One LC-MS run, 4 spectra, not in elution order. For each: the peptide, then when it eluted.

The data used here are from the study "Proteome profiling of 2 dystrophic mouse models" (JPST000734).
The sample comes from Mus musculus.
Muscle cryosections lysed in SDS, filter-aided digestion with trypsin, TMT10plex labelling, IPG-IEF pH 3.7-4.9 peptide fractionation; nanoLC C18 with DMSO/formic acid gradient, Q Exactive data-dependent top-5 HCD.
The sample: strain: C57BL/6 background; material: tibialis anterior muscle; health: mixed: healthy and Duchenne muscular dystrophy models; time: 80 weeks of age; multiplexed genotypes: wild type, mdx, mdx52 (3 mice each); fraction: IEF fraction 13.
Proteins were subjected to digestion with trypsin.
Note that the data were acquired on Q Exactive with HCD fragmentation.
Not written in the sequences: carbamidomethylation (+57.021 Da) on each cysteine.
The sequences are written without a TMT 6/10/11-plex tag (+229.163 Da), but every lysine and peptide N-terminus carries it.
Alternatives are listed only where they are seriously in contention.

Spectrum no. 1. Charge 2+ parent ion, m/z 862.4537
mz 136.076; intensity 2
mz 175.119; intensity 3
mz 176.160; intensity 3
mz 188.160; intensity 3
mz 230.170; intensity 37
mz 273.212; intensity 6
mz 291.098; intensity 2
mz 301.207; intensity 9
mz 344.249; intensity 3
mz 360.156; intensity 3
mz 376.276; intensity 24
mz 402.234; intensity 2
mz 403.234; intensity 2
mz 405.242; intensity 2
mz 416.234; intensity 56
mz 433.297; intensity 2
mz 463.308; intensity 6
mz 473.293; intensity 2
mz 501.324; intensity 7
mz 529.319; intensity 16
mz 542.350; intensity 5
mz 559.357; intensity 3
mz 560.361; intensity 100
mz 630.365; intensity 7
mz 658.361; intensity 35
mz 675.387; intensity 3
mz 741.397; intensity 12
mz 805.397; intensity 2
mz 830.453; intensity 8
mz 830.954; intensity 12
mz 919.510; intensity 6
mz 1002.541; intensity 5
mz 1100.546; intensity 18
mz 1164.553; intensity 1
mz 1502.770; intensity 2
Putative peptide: ADIEM[Oxidation]PFDPSK
Chance of being right: 0.99
Assigned peaks: [(560.361, "y3"), (416.234, "b2"), (230.170, "tag ion"), (658.361, "b4"), (376.276, "y1"), (1100.546, "b8-CH4SO"), (529.319, "b3"), (830.954, "precursor-CH4SO²⁺+i"), (741.397, "b5-CH4SO"), (301.207, "b1"), (830.453, "precursor-CH4SO²⁺"), (630.365, "a4"), (501.324, "a3"), (919.510, "y6"), (463.308, "y2"), (273.212, "a1"), (1002.541, "y7-CH4SO"), (542.350, "y3-H2O"), (360.156, "internal-PFD"), (675.387, "y4"), (805.397, "b5"), (1164.553, "b8")]
Retention time: 44.2 min

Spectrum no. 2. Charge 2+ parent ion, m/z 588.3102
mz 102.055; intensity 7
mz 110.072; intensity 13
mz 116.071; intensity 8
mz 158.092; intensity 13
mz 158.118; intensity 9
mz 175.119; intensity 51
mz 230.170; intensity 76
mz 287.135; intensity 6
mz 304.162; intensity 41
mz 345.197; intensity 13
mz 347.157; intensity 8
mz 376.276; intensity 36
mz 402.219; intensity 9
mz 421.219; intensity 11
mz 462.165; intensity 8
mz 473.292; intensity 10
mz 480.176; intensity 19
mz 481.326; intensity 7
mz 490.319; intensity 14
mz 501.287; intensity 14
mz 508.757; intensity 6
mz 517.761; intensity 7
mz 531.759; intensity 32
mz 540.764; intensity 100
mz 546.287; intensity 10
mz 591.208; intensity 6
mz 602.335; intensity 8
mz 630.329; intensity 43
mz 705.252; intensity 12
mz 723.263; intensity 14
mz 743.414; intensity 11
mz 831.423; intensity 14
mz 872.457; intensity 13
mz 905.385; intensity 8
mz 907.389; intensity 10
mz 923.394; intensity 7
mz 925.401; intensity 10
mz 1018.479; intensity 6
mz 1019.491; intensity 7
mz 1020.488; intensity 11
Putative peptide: DGVEIEER
Chance of being right: 0.99
Assigned peaks: [(230.170, "tag ion"), (175.119, "y1"), (630.329, "b4"), (304.162, "y2"), (831.423, "y7"), (501.287, "b3"), (345.197, "b1"), (158.092, "y1-NH3"), (872.457, "b6"), (743.414, "b5"), (473.292, "a3"), (546.287, "y4"), (402.219, "b2"), (602.335, "a4"), (102.055, "imm. E"), (287.135, "y2-NH3")]
Retention time: 28.1 min

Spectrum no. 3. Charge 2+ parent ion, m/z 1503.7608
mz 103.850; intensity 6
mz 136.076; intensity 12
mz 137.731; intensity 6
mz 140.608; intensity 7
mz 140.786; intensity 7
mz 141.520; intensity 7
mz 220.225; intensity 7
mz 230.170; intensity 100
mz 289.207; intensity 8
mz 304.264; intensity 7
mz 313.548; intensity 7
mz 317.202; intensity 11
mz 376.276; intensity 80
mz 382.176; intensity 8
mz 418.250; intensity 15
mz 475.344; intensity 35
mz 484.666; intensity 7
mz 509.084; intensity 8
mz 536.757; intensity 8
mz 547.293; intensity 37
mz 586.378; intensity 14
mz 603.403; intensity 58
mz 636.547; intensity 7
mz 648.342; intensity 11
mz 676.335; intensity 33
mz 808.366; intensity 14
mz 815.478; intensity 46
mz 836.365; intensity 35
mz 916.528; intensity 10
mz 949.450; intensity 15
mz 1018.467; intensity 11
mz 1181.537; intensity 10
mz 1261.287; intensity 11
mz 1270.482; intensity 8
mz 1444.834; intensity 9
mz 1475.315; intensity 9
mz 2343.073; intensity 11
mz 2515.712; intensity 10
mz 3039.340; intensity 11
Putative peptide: STEECLSYFGVSETTGLTPDQVK
Chance of being right: 0.99
Assigned peaks: [(230.170, "tag ion"), (376.276, "y1"), (603.403, "y3"), (815.478, "y5"), (547.293, "b3"), (475.344, "y2"), (836.365, "b5"), (676.335, "b4"), (418.250, "b2"), (949.450, "b6"), (586.378, "y3-NH3"), (808.366, "a5"), (136.076, "imm. Y"), (317.202, "b1"), (1018.467, "b7-H2O"), (648.342, "a4"), (1181.537, "b8-H2O"), (916.528, "y6"), (289.207, "a1")]
Retention time: 53.9 min

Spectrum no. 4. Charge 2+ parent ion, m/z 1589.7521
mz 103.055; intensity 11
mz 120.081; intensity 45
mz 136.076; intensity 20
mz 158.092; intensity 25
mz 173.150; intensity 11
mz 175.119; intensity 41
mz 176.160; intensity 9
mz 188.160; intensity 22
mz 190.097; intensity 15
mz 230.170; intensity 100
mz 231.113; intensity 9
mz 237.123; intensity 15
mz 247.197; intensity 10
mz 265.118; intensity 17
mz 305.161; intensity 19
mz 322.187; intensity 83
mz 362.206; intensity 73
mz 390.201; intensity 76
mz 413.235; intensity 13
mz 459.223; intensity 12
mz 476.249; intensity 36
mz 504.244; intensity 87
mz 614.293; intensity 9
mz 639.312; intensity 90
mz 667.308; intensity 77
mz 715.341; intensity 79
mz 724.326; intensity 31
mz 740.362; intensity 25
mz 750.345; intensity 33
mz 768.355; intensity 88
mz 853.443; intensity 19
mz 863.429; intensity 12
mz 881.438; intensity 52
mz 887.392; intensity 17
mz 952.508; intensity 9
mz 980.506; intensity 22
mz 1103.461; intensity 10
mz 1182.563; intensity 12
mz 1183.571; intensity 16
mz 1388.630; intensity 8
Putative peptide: CNYTIVSDNFFTVTALSEGDTYEFR
Chance of being right: 0.99
Assigned peaks: [(230.170, "tag ion"), (639.312, "a3"), (768.355, "b4"), (504.244, "b2"), (322.187, "y2"), (715.341, "y5"), (667.308, "b3"), (390.201, "b1"), (362.206, "a1"), (881.438, "b5"), (120.081, "imm. F"), (175.119, "y1"), (476.249, "a2"), (750.345, "b4-H2O"), (740.362, "a4"), (158.092, "y1-NH3"), (980.506, "b6"), (136.076, "imm. Y"), (305.161, "y2-NH3"), (853.443, "a5"), (265.118, "internal-YT"), (887.392, "y7"), (1183.571, "b8+i"), (237.123, "internal-YT-CO"), (863.429, "b5-H2O"), (1182.563, "b8"), (1103.461, "y9"), (952.508, "a6"), (614.293, "y4"), (1388.630, "y12")]
Retention time: 59.3 min